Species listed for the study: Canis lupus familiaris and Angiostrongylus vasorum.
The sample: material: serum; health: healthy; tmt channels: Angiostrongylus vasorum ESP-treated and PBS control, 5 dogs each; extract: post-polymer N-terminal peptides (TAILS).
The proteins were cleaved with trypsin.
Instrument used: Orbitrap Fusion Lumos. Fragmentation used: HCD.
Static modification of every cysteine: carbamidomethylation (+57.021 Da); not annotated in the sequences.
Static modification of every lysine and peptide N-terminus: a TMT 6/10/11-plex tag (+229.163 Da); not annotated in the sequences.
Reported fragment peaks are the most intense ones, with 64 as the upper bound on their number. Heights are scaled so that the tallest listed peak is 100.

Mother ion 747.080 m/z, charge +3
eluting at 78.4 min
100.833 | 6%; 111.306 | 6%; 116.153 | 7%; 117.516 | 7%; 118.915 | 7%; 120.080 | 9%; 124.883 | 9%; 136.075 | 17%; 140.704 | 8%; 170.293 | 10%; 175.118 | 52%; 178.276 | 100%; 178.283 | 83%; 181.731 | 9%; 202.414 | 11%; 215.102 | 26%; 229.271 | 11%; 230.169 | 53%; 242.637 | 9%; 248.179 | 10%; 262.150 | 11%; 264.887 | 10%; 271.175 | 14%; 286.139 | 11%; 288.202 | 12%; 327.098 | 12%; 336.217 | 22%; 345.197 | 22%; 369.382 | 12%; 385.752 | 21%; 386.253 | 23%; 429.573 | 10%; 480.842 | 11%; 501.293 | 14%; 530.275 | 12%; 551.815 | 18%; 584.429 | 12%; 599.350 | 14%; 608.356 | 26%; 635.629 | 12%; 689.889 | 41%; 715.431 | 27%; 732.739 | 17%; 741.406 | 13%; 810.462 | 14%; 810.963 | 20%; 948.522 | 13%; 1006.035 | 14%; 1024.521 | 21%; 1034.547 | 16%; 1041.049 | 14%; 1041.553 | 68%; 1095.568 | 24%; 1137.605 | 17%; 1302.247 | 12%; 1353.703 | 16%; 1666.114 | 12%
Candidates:
#1 DNAKNTLYLQMNSLR: 99%
Modified residues: only the fixed ones; Chemical formula: C91[13C]8H165N25[15N]2O29S; Calculated mass: 2238.2196 Da; Bond coverage: 9 of 14; Measured neutral mass: 2238.218 Da; Residues the ladder does not order: N2-A3, K4-N5, L9-Q10, M11-S13
Ion assignments: y1 +R (175.118), y2 +L (288.202), y8 (1024.521), y9 +L (1137.605), b1 +D (345.197), b3 +NA (530.275), b5^2+ +KN (501.293), b6^2+ +T (551.815), b7^2+ +L (608.356), b8^2+ +Y (689.889), b10^2+ +LQ (810.462), y2-17 (271.175), b7-18^2+ (599.350), precursor-17^3+ (741.406), immonium Y (136.075), intact tag (230.169), b10^2+ isotope (810.963)